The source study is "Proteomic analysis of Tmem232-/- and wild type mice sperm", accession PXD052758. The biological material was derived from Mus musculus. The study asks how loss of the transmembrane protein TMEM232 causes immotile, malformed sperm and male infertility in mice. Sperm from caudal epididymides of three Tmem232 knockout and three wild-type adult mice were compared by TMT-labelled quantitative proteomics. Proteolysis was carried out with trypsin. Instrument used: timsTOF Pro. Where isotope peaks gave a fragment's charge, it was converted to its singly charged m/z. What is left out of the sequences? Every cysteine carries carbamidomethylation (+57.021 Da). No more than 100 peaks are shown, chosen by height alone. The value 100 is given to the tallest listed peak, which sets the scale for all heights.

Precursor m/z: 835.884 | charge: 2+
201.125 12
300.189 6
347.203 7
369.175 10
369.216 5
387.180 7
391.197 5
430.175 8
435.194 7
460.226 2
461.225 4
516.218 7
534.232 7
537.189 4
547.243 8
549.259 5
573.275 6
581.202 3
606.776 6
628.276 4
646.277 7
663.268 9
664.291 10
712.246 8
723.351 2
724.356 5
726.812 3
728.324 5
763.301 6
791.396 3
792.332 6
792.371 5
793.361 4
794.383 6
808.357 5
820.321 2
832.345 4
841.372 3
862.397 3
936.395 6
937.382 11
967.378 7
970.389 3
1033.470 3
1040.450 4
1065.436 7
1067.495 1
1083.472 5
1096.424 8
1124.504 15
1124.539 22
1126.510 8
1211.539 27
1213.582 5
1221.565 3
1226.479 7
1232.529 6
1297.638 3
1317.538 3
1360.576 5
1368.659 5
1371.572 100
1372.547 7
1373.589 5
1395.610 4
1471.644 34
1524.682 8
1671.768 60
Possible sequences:
  SLVCSGFEKEEEEK, 99%
Formula: C70H111N17O28S
Calculated mass: 1669.7505 Da
Intensity explained: 33%
Cleavages seen: 9 of 13
Source protein: Cx9C motif-containing protein 4 (Cmc4, Q61908)
Observed mass: 1669.753 Da
Order not shown by the fragments: F7-E10
Explained peaks: 534.232 = y_4, 1067.495 = y_8, 1124.504 = y_9 +G, 1211.539 = y_10 +S, 1371.572 = y_11 +C, 792.371 = y_13^2+ +LV, 201.125 = b_2 +SL, 300.189 = b_3 +V, 460.226 = b_4 +C, 1395.610 = b_12, 1524.682 = b_13 +E, 387.180 = y_3-H2O, 726.812 = y_12-H2O^2+